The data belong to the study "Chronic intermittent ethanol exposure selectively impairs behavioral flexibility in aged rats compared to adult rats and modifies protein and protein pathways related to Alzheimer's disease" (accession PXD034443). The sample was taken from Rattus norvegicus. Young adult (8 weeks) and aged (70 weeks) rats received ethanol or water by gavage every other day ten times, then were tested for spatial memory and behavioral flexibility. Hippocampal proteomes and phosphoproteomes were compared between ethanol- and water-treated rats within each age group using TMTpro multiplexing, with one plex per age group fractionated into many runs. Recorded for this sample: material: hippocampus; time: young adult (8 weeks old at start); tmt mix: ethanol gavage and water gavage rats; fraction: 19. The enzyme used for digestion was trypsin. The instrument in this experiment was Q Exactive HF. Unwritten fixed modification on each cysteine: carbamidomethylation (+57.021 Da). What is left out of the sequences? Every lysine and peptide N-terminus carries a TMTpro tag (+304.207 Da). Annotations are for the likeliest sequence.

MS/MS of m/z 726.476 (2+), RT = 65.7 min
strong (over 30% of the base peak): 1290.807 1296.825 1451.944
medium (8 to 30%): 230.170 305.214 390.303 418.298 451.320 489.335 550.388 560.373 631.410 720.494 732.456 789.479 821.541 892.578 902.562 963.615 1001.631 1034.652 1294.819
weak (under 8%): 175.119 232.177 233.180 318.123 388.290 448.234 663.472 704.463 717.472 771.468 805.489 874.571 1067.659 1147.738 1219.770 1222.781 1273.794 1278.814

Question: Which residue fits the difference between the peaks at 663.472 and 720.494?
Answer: The residue matching the gap of 57.022 is glycine (G), residue mass 57.021.

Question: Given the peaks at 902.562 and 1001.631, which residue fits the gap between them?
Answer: A difference of 99.069 is observed; it matches valine (V), residue mass 99.068.

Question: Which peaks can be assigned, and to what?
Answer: cleaved tag at 305.214 | a1+ at 390.303 | b1+ at 418.298 | y1+ at 451.320 | b2+ at 489.335 | y2+ at 550.388 | b3+ at 560.373 | b4+ at 631.410 | y3+ at 663.472 | a5+ at 704.463 | precursor-H2O++ at 717.472 | y4+ at 720.494 | b5+ at 732.456 | b6-H2O+ at 771.468 | b6+ at 789.479 | y5+ at 821.541 | y6-H2O+ at 874.571 | y6+ at 892.578 | b7+ at 902.562 | y7+ at 963.615 | b8+ at 1001.631 | y8+ at 1034.652 | precursor+ at 1451.944

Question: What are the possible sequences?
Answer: IAAATGLVK (very high)